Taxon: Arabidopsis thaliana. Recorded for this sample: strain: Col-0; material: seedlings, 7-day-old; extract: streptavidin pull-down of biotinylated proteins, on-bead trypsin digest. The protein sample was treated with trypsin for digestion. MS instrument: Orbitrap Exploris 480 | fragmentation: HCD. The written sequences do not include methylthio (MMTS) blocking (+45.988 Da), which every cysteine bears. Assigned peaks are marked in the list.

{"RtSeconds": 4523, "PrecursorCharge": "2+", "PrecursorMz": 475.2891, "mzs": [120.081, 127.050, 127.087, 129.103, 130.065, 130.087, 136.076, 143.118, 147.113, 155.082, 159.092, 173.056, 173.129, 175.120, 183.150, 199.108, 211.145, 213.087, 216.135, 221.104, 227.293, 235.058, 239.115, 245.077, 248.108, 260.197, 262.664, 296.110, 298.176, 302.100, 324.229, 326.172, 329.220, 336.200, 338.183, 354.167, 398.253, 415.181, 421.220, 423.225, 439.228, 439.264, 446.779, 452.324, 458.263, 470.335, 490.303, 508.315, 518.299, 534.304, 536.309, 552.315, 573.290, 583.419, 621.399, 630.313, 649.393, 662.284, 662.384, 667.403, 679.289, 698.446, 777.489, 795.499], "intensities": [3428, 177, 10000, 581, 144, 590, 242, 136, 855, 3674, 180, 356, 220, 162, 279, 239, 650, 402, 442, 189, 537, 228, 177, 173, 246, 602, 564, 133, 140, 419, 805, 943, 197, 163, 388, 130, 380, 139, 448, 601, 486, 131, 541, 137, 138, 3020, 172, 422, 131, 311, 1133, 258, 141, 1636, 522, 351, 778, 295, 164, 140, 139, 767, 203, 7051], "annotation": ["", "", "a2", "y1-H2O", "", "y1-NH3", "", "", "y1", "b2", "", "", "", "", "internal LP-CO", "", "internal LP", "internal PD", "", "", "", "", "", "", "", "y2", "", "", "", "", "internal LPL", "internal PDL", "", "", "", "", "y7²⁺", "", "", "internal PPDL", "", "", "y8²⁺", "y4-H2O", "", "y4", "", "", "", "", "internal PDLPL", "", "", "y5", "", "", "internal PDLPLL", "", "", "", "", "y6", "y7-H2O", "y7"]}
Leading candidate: GPPDLPLLK
Reliability: almost certain, 99%
Mods: none
Chemical formula: C45H76N10O12
Theoretical neutral mass: 948.5644 Da
Bonds covered: 7 of 8
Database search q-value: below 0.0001
Neutral mass: 948.564 Da
Residues the ladder does not order: P6-L7